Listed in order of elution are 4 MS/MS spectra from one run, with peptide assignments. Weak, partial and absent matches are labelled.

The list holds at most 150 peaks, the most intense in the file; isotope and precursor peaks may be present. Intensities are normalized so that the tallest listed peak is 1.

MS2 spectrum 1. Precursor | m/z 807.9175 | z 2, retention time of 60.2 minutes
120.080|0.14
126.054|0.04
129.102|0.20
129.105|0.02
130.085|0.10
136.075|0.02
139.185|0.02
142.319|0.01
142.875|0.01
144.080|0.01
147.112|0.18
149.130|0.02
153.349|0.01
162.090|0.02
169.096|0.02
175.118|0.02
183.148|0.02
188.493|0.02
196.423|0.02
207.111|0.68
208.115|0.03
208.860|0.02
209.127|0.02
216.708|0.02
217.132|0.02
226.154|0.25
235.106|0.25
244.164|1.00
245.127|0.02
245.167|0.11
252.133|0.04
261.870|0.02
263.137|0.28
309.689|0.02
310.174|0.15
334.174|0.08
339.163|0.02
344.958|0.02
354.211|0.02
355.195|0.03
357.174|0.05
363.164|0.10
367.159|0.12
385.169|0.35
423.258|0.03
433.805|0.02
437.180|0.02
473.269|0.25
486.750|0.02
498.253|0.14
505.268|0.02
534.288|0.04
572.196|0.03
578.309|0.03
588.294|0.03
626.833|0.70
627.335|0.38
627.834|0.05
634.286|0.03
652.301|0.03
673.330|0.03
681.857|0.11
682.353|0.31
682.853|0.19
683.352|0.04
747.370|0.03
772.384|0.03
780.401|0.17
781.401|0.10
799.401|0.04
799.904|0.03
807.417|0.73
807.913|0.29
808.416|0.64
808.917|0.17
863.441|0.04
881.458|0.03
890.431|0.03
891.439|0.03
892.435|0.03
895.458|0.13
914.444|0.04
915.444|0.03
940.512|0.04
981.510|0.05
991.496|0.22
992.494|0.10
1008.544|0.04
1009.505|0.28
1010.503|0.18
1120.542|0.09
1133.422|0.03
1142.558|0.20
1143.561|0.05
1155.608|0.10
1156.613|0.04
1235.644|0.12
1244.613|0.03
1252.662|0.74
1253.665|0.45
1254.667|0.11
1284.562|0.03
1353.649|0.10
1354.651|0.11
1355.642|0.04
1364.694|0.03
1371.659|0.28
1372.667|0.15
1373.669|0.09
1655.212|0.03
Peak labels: 120.08 imm(F); 129.10 y1-H2O; 130.09 y1-NH3; 147.11 y1; 207.11 a2; 208.12 a2 iso1; 217.13 internal PF-CO; 226.15 y2-H2O; 235.11 b2; 244.16 y2; 245.13 internal PF; 245.17 y2 iso1; 354.21 y3-H2O; 355.20 y3-NH3; 363.16 b3; 473.27 y4; 505.27 b8-H2O^2; 578.31 y9^2; 588.29 y5; 626.83 y10^2; 627.34 y10^2 iso1; 627.83 y10^2 iso2; 681.86 y11-H2O^2; 682.35 y11-NH3^2; 682.85 y11-NH3^2 iso1; 683.35 y11-NH3^2 iso2; 780.40 internal PFIH(+57.02)LD; 781.40 internal PFIH(+57.02)LD iso1; 799.40 p-NH3^2; 799.90 p-NH3^2 iso1; 807.91 p^2; 895.46 y7; 914.44 b7; 915.44 b7 iso1; 1008.54 y8; 1142.56 b9; 1143.56 b9 iso1; 1155.61 y9; 1156.61 y9 iso1; 1235.64 y10-NH3; 1252.66 y10; 1253.67 y10 iso1; 1254.67 y10 iso2; 1353.65 b11-H2O; 1354.65 b11-H2O iso1; 1371.66 b11; 1372.67 b11 iso1; 1373.67 b11 iso2
Proposed sequence: SFQPFIH(+57.02)LDTQPK, high
Mods: carbamidomethylation on H7
Elemental formula: C75H111N19O21
Precursor error: +0.2 ppm
Protein: Dolichyl-diphosphooligosaccharide--protein glycosyltransferase subunit OST5 (OST5, Q92316)
Precursor neutral mass: 1613.820 Da

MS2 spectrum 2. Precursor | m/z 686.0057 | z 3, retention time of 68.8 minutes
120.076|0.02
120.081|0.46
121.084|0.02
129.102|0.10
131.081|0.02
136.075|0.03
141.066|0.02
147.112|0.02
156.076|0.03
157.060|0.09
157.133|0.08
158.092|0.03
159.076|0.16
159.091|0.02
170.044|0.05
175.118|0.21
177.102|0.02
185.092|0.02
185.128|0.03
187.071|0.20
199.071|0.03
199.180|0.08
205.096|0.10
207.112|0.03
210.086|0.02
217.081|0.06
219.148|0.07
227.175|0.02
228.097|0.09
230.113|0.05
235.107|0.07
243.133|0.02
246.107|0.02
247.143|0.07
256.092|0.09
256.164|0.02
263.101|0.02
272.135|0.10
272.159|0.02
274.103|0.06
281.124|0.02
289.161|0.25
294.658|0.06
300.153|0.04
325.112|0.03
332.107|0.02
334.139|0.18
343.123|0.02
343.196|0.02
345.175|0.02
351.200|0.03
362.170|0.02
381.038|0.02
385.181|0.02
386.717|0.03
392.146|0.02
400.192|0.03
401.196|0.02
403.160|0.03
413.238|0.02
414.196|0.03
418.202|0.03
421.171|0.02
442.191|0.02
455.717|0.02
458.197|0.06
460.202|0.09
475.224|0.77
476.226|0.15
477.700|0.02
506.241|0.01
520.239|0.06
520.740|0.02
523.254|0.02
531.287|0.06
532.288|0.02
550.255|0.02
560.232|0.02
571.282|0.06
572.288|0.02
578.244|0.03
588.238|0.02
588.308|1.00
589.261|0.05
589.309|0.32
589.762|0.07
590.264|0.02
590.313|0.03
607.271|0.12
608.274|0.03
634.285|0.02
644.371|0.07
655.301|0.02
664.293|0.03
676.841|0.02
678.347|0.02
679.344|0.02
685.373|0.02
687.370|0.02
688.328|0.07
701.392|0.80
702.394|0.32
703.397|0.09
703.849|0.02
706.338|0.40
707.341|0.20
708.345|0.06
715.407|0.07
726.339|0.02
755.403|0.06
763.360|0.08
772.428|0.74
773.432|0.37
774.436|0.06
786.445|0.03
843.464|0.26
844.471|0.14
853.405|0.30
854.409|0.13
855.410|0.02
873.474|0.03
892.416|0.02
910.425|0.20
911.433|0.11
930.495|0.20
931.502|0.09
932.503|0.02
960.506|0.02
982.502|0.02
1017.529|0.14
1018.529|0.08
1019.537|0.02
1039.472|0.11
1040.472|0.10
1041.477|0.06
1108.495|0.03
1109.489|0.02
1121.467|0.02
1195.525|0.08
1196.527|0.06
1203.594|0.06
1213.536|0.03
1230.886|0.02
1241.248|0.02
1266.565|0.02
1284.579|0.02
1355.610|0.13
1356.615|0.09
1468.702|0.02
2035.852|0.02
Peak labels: 120.08 imm(F); 121.08 imm(F) iso1; 131.08 internal SA-CO; 141.07 internal SA-H2O; 157.13 internal AL-CO; 158.09 y1-NH3; 159.08 internal SA; 175.12 y1; 177.10 internal FG-CO; 185.13 internal AL; 187.07 internal GE; 199.07 internal SE-H2O; 199.18 internal LL-CO; 205.10 internal FG; 217.08 internal SE; 219.15 internal FV-CO; 227.18 internal LL; 228.10 internal SSA-H2O; 230.11 internal SAA; 235.11 internal DF-CO; 246.11 internal SSA; 247.14 internal FV; 256.09 internal GES-H2O; 256.16 internal AAL; 263.10 internal DF; 272.14 y2-NH3; 272.16 internal LE(+57.02)-CO; 274.10 internal GES; 289.16 y2; 294.66 y4^2; 300.15 internal LE(+57.02); 332.11 internal SED; 334.14 internal FGE; 343.20 internal SAAL; 345.18 b3; 351.20 y5^2; 362.17 internal DFV; 386.72 y6^2; 392.15 internal EDF; 413.24 internal LLE(+57.02); 414.20 internal LE(+57.02)N; 418.20 b7-H2O^2; 421.17 internal FGES; 442.19 b4-H2O; 455.72 b8^2; 458.20 y3-NH3; 460.20 b4; 475.22 y3; 476.23 y3 iso1; 520.24 b9^2; 520.74 b9^2 iso1; 571.28 y4-NH3; 572.29 y4-NH3 iso1; 588.31 y4; 589.26 b5-H2O; 589.31 y4 iso1; 590.26 b5-H2O iso1; 590.31 y4 iso2; 607.27 b5; 608.27 b5 iso1; 678.35 a6; 688.33 b6-H2O; 701.39 y5; 702.39 y5 iso1; 703.40 y5 iso2; 706.34 b6; 707.34 b6 iso1; 708.35 b6 iso2; 726.34 b14-NH3^2; 755.40 y6-NH3; 772.43 y6; 773.43 y6 iso1; 774.44 y6 iso2; 843.46 y7; 844.47 y7 iso1; 853.41 b7; 854.41 b7 iso1; 855.41 b7 iso2; 892.42 b8-H2O; 910.43 b8; 911.43 b8 iso1; 930.50 y8; 931.50 y8 iso1; 932.50 y8 iso2; 1017.53 y9; 1018.53 y9 iso1; 1019.54 y9 iso2; 1039.47 b9; 1040.47 b9 iso1; 1041.48 b9 iso2; 1108.50 b10-H2O; 1109.49 b10-H2O iso1; 1195.53 b11-H2O; 1196.53 b11-H2O iso1; 1203.59 y11; 1213.54 b11; 1266.57 b12-H2O; 1284.58 b12; 1355.61 b13; 1356.62 b13 iso1; 1468.70 b14
Proposed sequence: KSEDFVFGESSAALLE(+57.02)NR, high
Mods: carbamidomethylation on E16
Elemental formula: C89H138N24O32
Precursor error: +2.1 ppm
Protein: Dolichyl-diphosphooligosaccharide--protein glycosyltransferase subunit WBP1 (WBP1, P33767)
Precursor neutral mass: 2054.995 Da

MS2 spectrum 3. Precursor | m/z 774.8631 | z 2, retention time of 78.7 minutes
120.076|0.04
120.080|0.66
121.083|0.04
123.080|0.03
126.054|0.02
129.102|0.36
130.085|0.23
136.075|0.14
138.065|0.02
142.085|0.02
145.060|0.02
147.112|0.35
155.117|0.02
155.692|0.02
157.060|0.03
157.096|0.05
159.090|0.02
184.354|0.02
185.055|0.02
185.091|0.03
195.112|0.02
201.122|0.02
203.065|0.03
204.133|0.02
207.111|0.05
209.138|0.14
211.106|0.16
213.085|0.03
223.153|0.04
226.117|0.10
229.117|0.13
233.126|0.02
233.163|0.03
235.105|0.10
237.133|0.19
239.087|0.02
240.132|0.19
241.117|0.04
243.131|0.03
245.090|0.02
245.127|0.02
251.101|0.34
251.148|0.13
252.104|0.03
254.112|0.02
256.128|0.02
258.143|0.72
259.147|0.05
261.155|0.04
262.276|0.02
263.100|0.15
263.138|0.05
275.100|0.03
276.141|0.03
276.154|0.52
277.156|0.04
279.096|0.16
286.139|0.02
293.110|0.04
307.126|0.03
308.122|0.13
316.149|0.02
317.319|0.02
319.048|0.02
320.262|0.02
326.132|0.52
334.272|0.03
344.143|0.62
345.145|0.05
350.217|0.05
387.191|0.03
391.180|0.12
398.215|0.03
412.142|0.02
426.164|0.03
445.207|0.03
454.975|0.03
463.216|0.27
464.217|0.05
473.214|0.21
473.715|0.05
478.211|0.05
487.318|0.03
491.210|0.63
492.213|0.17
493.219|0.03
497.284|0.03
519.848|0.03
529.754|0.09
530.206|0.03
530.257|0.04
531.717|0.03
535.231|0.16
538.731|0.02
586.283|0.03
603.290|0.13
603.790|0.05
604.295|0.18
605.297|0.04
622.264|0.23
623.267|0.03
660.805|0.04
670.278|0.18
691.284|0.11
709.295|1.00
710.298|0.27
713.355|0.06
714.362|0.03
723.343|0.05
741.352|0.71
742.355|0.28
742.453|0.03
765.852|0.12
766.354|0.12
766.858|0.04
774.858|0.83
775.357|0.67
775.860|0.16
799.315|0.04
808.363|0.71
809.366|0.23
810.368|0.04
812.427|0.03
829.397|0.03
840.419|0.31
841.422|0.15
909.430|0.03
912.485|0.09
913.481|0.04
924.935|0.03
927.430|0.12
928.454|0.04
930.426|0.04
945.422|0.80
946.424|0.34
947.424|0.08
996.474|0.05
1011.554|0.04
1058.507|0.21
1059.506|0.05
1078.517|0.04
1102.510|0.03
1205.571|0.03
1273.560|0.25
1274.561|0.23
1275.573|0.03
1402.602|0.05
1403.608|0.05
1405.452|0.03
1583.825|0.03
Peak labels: 120.08 imm(F); 121.08 imm(F) iso1; 129.10 y1-H2O; 130.09 y1-NH3; 142.09 b1; 145.06 internal SG; 147.11 y1; 185.06 internal SD-H2O; 201.12 a2; 203.07 internal SD; 209.14 internal HV-CO; 211.11 b2-H2O; 223.15 internal LH-CO; 229.12 b2; 235.11 internal DF-CO; 237.13 internal HV; 251.15 internal LH; 258.14 y2-H2O; 259.15 y2-H2O iso1; 263.10 internal DF; 276.15 y2; 277.16 y2 iso1; 316.15 a3; 326.13 b3-H2O; 344.14 b3; 345.15 b3 iso1; 350.22 internal LHV; 391.18 y3; 398.22 internal FLH; 463.22 a4; 464.22 a4 iso1; 473.21 y9^2; 473.72 y9^2 iso1; 478.21 y4; 491.21 b4; 492.21 b4 iso1; 493.22 b4 iso2; 497.28 internal FLHV; 529.75 y10^2; 530.26 y10^2 iso1; 535.23 y5; 586.28 b5-H2O; 603.29 y11^2; 603.79 y11^2 iso1; 604.30 b5; 605.30 b5 iso1; 622.26 y6; 623.27 y6 iso1; 660.81 y12^2; 691.28 y7-H2O; 709.30 y7; 710.30 y7 iso1; 713.36 a6; 714.36 a6 iso1; 723.34 b6-H2O; 741.35 b6; 742.36 b6 iso1; 765.85 p-H2O^2; 766.35 p-H2O^2 iso1; 766.86 p-H2O^2 iso2; 774.86 p^2; 775.36 p^2 iso1; 775.86 p^2 iso2; 808.36 y8; 809.37 y8 iso1; 810.37 y8 iso2; 812.43 a7; 840.42 b7; 841.42 b7 iso1; 945.42 y9; 946.42 y9 iso1; 947.42 y9 iso2; 996.47 b9-H2O; 1058.51 y10; 1059.51 y10 iso1; 1205.57 y11; 1273.56 b12; 1274.56 b12 iso1; 1275.57 b12 iso2; 1402.60 b13; 1403.61 b13 iso1
Proposed sequence: (+27.99)-LSDFLHVSSGSDEK, high
Mods: formylation on the N-terminus
Elemental formula: C66H101N17O26
Precursor error: +0.8 ppm
Protein: Dolichyl-diphosphooligosaccharide--protein glycosyltransferase subunit 1 (OST1, P41543)
Precursor neutral mass: 1547.712 Da

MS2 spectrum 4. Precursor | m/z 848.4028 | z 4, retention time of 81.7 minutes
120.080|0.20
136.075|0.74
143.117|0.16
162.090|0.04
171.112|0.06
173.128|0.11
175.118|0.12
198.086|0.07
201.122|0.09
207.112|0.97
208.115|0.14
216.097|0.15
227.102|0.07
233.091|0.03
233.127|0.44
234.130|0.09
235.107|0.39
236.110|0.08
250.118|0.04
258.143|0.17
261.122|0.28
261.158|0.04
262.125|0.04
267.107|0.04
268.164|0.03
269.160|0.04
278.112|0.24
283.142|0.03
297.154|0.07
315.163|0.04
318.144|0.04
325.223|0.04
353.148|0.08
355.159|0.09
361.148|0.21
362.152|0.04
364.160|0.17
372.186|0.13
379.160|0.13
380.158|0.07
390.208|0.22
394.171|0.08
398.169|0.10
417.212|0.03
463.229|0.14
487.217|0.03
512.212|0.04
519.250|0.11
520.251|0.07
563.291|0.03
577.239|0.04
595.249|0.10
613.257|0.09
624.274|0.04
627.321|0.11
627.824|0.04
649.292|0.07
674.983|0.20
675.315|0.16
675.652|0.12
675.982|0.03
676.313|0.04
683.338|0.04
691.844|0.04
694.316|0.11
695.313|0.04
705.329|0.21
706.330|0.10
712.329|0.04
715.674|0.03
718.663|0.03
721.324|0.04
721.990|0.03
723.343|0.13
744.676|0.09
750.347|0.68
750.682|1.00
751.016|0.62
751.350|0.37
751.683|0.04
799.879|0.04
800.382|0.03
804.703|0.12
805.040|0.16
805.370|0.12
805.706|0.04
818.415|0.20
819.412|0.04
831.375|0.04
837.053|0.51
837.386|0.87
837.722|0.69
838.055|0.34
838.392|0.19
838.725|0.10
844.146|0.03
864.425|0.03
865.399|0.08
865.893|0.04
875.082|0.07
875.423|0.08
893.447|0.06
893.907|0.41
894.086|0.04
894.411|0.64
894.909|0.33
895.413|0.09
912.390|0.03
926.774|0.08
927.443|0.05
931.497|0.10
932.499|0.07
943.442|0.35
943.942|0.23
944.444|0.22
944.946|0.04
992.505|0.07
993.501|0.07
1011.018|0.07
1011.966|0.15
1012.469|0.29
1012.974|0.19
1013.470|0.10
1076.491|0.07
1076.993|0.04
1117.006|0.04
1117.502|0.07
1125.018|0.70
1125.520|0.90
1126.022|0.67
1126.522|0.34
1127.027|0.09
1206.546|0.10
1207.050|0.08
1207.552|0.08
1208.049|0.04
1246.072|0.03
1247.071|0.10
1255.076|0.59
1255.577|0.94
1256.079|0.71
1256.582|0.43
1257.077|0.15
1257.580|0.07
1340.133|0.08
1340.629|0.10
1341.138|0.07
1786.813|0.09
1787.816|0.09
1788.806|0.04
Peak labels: 120.08 imm(F); 136.08 imm(Y); 143.12 internal GI-CO; 171.11 internal GI; 173.13 internal TV-CO; 175.12 y1; 198.09 internal NT-H2O; 201.12 internal TV; 207.11 a2; 208.12 a2 iso1; 216.10 internal NT; 227.10 internal PE; 233.13 internal PY-CO; 234.13 internal PY-CO iso1; 235.11 b2; 236.11 b2 iso1; 250.12 internal YN-CO; 258.14 internal TVG; 261.12 internal PY; 262.13 internal PY iso1; 267.11 internal EH; 268.16 internal GIP; 278.11 internal YN; 297.15 internal NTV-H2O; 315.16 internal NTV; 361.15 internal YNT-H2O; 362.15 internal YNT-H2O iso1; 364.16 internal PEH; 372.19 internal NTVG; 379.16 internal YNT; 390.21 y3; 398.17 b3; 463.23 internal PEHV; 487.22 internal PYPE; 512.21 b4; 519.25 y4; 520.25 internal PEHVG; 563.29 y8^2; 595.25 b5-H2O; 613.26 b5; 624.27 internal PYPEH; 627.32 y9^2; 627.82 y9^2 iso1; 674.98 y16^3; 675.32 y16^3 iso1; 675.65 y16^3 iso2; 675.98 y16^3 iso3; 691.84 y10^2; 694.32 b6-H2O; 695.31 b6-H2O iso1; 705.33 y5; 706.33 y5 iso1; 712.33 b6; 723.34 internal PYPEHV; 750.35 y18^3; 750.68 y18^3 iso1; 751.02 y18^3 iso2; 751.35 y18^3 iso3; 799.88 y12^2; 800.38 y12^2 iso1; 804.70 y19^3; 805.04 y19^3 iso1; 805.37 y19^3 iso2; 805.71 y19^3 iso3; 818.42 y6; 819.41 y6 iso1; 837.05 y20^3; 837.39 y20^3 iso1; 837.72 y20^3 iso2; 838.06 y20^3 iso3; 844.15 p-NH3^4; 864.43 b8-H2O; 865.40 y13^2; 865.89 y13^2 iso1; 893.91 y14^2; 894.41 y14^2 iso1; 894.91 y14^2 iso2; 895.41 y14^2 iso3; 926.77 y23^3; 931.50 y7; 932.50 y7 iso1; 943.44 y15^2; 943.94 y15^2 iso1; 944.44 y15^2 iso2; 944.95 y15^2 iso3; 1011.97 y16^2; 1012.47 y16^2 iso1; 1012.97 y16^2 iso2; 1013.47 y16^2 iso3; 1076.49 y17^2; 1076.99 y17^2 iso1; 1125.02 y18^2; 1125.52 y18^2 iso1; 1126.02 y18^2 iso2; 1126.52 y18^2 iso3; 1206.55 y19^2; 1207.05 y19^2 iso1; 1207.55 y19^2 iso2; 1208.05 y19^2 iso3; 1246.07 y20-H2O^2; 1255.08 y20^2; 1255.58 y20^2 iso1; 1256.08 y20^2 iso2; 1256.58 y20^2 iso3; 1340.13 y22^2; 1340.63 y22^2 iso1; 1341.14 y22^2 iso2; 1786.81 y14; 1787.82 y14 iso1; 1788.81 y14 iso2
Proposed sequence: SFYNTVGIPYPEHVGMSEEQH(+57.02)LLWETNR, moderate
Precursor neutral mass: 3389.582 Da

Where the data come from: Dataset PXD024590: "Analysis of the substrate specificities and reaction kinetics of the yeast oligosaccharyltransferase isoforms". Source species: Saccharomyces cerevisiae. Sample details: strain: BY4742 derivative; material: purified oligosaccharyltransferase complex; genotype: OST3 complex only (ost6 deletion, OST3 overexpression, OST4-1D4 tag); extract: tryptic peptides, EndoH deglycosylated. For digestion, trypsin was used. Spectra were recorded on Q Exactive using HCD fragmentation.